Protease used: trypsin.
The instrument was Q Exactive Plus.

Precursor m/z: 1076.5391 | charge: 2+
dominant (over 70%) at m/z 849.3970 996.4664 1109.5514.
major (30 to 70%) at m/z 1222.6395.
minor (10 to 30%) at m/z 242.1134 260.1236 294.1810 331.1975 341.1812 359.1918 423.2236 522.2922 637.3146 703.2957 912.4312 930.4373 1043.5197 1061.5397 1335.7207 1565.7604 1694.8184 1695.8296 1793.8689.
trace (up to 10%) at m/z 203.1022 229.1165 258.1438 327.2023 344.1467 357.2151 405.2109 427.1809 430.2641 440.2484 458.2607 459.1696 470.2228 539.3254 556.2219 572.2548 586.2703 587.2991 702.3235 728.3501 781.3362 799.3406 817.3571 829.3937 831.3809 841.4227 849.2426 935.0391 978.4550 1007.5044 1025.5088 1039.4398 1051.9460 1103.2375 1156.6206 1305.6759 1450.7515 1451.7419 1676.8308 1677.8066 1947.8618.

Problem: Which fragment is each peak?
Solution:
ion	m/z
b(2)+	203.1022
internal VE	229.1165
b(3)-H2O+	242.1134
internal TGV	258.1438
b(3)+	260.1236
y(2)+	294.1810
a(4)+	331.1975
b(4)-H2O+	341.1812
internal VED	344.1467
internal TGVV	357.2151
b(4)+	359.1918
y(3)-H2O+	405.2109
y(3)+	423.2236
internal PDDV	427.1809
a(5)+	430.2641
b(5)-H2O+	440.2484
b(5)+	458.2607
internal VEDD	459.1696
y(4)+	522.2922
internal PDDVE	556.2219
b(6)+	587.2991
y(5)+	637.3146
b(7)+	702.3235
internal PDDVEF	703.2957
b(8)-H2O+	799.3406
b(8)+	817.3571
y(7)-H2O+	831.3809
y(7)+	849.3970
b(9)-H2O+	912.4312
b(9)+	930.4373
y(8)-H2O+	978.4550
y(8)+	996.4664
b(10)-H2O+	1025.5088
b(10)+	1043.5197
y(9)+	1109.5514
b(11)+	1156.6206
y(10)+	1222.6395
y(11)+	1335.7207
y(12)+	1450.7515
y(13)+	1565.7604
y(14)-NH3+	1677.8066
y(14)+	1694.8184
y(14)+ iso1	1695.8296
y(15)+	1793.8689

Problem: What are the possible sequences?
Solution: {"TTGVVEDDLIIFPDDVEFK": "99%"}

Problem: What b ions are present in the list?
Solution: b2, b3, b4, b5, b6, b7, b8, b9, b10 and b11.

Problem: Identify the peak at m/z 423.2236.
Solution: m/z 423.2236 represents y(3)+, namely the last 3 residues (EFK), charge 1+.

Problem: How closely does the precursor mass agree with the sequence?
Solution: m/z calculated: 1076.5384. Resulting error: +0.6 ppm.

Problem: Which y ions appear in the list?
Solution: y2, y3, y4, y5, y7, y8, y9, y10, y11, y12, y13, y14 and y15.